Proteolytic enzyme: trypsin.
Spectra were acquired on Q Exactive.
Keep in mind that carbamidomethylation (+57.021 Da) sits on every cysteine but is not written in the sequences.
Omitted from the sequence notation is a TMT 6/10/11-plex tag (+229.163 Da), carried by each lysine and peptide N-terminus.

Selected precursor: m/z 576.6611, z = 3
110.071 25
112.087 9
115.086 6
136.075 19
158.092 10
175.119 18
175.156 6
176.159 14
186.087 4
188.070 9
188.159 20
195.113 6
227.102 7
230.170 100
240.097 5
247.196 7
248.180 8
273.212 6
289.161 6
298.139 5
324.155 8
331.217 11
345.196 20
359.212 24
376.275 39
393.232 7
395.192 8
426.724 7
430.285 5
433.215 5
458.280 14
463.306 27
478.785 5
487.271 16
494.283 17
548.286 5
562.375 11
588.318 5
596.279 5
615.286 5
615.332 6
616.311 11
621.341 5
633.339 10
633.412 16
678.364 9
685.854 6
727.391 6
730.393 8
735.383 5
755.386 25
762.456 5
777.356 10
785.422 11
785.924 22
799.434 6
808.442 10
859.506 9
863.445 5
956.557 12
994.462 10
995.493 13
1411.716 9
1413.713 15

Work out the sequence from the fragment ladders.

The precursor sits at m/z 576.6611 with charge 3+, so the neutral mass is 1726.961 Da.

y series, reading in from the C-terminus, initial value water plus a proton (19.018):
y1 376.275: +357.257 = K(+229.16)
y2 463.306: +87.031 = S
y3 562.375: +99.069 = V
y4 633.412: +71.037 = A
y5 762.456: +129.044 = E
y6 859.506: +97.050 = P
y7 956.557: +97.051 = P
Subtract the last y ion from the whole peptide (MH+): 771.41 = a gap (residues unknown)

We read the b series from the N-terminus, starting from a proton (1.007):
b1 359.212: +358.205 = E with the terminal +229.16
b2 487.271: +128.059 = Q
b3 616.311: +129.040 = E

Across the two ladders, b 616.311 to the complement of y 956.557: 156.11 = R

Result: EQERPPEAVSK, 1726.962 Da (calculated).

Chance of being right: 0.99
Ion assignments: Imm-R-NH3 at 112.09; intact tag at 230.17; PEA internal at 298.14; PPE internal at 324.16; a1 at 331.22; b1 at 359.21; y1 at 376.28; PPEA internal at 395.19; b5-NH3++ at 426.72; y2 at 463.31; y7++ at 478.79; b2 at 487.27; b7++ at 548.29; y3 at 562.38; a3 at 588.32; b3 at 616.31; b9++ at 633.34; y4 at 633.41; b4-NH3 at 755.39; y5 at 762.46; y6 at 859.51; y7 at 956.56